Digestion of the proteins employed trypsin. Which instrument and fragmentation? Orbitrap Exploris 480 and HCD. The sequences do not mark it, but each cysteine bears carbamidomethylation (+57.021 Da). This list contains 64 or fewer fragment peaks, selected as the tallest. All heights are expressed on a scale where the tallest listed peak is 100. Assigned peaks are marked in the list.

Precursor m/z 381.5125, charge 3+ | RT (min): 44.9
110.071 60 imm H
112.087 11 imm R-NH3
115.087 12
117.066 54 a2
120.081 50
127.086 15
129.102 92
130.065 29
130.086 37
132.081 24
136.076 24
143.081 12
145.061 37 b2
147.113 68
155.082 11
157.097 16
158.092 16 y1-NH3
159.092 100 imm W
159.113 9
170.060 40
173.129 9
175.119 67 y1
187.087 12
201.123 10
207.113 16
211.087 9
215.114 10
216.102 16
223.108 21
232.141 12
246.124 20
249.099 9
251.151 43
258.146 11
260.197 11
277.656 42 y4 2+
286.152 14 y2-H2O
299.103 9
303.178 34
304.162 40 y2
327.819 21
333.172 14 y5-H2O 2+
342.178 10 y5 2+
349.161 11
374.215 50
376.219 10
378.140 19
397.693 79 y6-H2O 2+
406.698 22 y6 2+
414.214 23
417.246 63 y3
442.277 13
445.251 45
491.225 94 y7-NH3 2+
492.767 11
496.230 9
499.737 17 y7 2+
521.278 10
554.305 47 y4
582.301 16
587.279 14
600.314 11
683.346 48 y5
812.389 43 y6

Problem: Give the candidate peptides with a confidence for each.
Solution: GSWEEHLER (prob. 0.99)
Apparently also in the isolation window: LHYVSVAAAGR (3+, m/z 381.88): 232.14 (y2) | 251.15 (b2) | 303.18 (y3) | 374.22 (y4) | 414.21 (b3) | 445.25 (y5) | 600.31 (b5)